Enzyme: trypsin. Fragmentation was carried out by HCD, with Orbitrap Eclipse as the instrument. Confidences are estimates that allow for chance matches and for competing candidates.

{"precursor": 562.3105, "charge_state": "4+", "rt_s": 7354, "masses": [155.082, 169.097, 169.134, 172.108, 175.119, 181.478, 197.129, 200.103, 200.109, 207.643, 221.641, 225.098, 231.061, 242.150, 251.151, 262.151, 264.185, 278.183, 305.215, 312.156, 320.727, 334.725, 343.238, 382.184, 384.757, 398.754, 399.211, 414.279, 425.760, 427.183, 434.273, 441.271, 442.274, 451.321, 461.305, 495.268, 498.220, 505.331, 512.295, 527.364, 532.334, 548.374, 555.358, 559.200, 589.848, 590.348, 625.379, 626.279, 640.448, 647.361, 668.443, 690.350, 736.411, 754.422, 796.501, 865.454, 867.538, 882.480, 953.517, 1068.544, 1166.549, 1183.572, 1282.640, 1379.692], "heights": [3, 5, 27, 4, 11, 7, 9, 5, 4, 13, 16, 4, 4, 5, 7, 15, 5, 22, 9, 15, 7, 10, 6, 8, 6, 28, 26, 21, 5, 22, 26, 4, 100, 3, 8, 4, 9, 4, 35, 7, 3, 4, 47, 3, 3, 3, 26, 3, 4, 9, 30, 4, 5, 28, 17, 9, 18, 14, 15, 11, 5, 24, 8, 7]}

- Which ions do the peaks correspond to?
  [(175.12, "y1 +R"), (262.15, "y2 +S"), (399.21, "y3 +H"), (200.11, "y3^2"), (512.30, "y4 +L"), (625.38, "y5 +I"), (754.42, "y6 +E"), (882.48, "y7 +Q"), (953.52, "y8 +A"), (1068.54, "y9 +D"), (1183.57, "y10 +D"), (1282.64, "y11 +V"), (1379.69, "y12 +P"), (690.35, "y12^2"), (442.27, "b1 +(+304.21)-H"), (221.64, "b1^2"), (555.36, "b2 +L"), (278.18, "b2^2"), (668.44, "b3 +L"), (334.73, "b3^2"), (796.50, "b4 +Q"), (398.75, "b4^2"), (867.54, "b5 +A"), (434.27, "b5^2"), (532.33, "b7^2 +PV"), (589.85, "b8^2 +D"), (647.36, "b9^2 +D"), (382.18, "y3-NH3"), (495.27, "y4-NH3"), (736.41, "y6-H2O"), (865.45, "y7-NH3"), (1166.55, "y10-NH3"), (425.76, "b5-NH3^2"), (414.28, "a1"), (527.36, "a2"), (640.45, "a3"), (169.10, "internal AP"), (169.13, "internal PV-CO"), (172.11, "internal QA-CO"), (197.13, "internal PV"), (200.10, "internal QA"), (225.10, "internal HS"), (231.06, "internal DD"), (242.15, "internal LQ"), (251.15, "internal LH"), (312.16, "internal PVD"), (427.18, "internal PVDD"), (498.22, "internal PVDDA"), (626.28, "internal PVDDAQ"), (305.22, "intact tag"), (590.35, "b8^2 isotope")]

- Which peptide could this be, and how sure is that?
  (+304.21)-HLLQAPVDDAQEILHSR 99%

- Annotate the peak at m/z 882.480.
  The peak at m/z 882.480 is the ion y7, which here means the last 7 residues (QEILHSR), charge 1+.

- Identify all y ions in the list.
  y1, y2, y3, y4, y5, y6, y7, y8, y9, y10, y11 and y12.